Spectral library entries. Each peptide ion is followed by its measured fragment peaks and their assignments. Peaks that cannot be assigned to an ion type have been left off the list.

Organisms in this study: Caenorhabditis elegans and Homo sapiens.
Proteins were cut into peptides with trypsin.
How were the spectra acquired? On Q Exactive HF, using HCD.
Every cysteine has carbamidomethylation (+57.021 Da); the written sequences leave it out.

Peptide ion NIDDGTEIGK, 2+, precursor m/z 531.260
74.06 7 T immonium
84.05 31 E-H2O immonium
84.08 17 K-NH3 immonium
86.10 100 L/I immonium
87.06 9 a1+
88.04 19 D immonium
102.06 7 E immonium
129.10 30 y1-H2O+
130.09 14 y1-NH3+
147.11 29 y1+
186.12 7 y2-H2O+
187.11 13 y2-NH3+
200.14 75 a2+
204.13 21 y2+
228.13 13 b2+
317.22 16 y3+
604.33 6 y6+
834.39 15 y8+
Conf.: 99%

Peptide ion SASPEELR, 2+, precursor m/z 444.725
70.07 31 P immonium
84.05 27 E-H2O immonium
86.10 100 L/I immonium
102.06 27 E immonium
131.08 36 a2+
158.09 10 y1-NH3+
159.08 43 b2+
175.12 54 y1+
288.20 16 y2+
322.17 47 y5++
417.25 26 y3+
528.28 12 y4-H2O+
546.29 15 y4+
643.34 27 y5+
Conf.: 95%

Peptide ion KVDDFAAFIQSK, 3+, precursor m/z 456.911
101.07 8 Q immonium
120.08 100 F immonium
129.10 31 y1-H2O+
130.09 18 y1-NH3+
147.11 27 y1+
173.09 3 y3-NH3++
191.12 11 int FA-CO
200.18 4 a2+
211.14 4 b2-NH3+
216.13 4 y2-H2O+
219.11 10 int FA
233.17 12 int FI-CO
234.15 17 y2+
242.15 8 int IQ
261.16 6 int FI
343.20 6 b3+
344.19 12 y3-H2O+
345.18 12 y3-NH3+
362.20 14 y3+
378.13 4 int DDF
475.29 21 y4+
577.30 5 a5+
605.29 14 b5+
622.36 15 y5+
676.33 8 b6+
693.39 10 y6+
747.36 4 b7+
Conf.: 99%

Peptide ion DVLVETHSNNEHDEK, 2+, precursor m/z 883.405
129.10 27 y1-H2O+
147.11 21 y1+
187.11 43 a2+
213.16 15 int VL
215.10 100 b2+
229.12 11 int VE
258.14 34 y2-H2O+
276.15 34 y2+
328.19 89 b3+
391.18 21 y3+
427.26 13 b4+
528.24 15 y4+
605.75 19 y10++
670.28 13 y11++
719.81 19 y12++
776.38 12 b7-H2O+
885.36 13 y7+
972.40 36 y8+
1109.45 29 y9+
1210.50 28 y10+
1238.56 14 b11+
1339.54 44 y11+
1438.62 15 y12+
Conf.: 99%

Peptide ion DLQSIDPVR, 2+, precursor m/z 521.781
84.04 15 Q-NH3 immonium
86.10 100 L/I immonium
88.04 6 a1+
101.07 29 Q immonium
158.09 8 y1-NH3+
175.12 32 y1+
201.12 60 a2+
229.12 14 b2+
312.15 28 int DPV
354.21 4 y3-NH3+
357.18 5 b3+
371.24 52 y3+
398.72 7 y7-H2O++
426.20 4 b4-H2O+
486.27 6 y4+
686.39 21 y6+
797.41 5 y7-NH3+
Conf.: 99%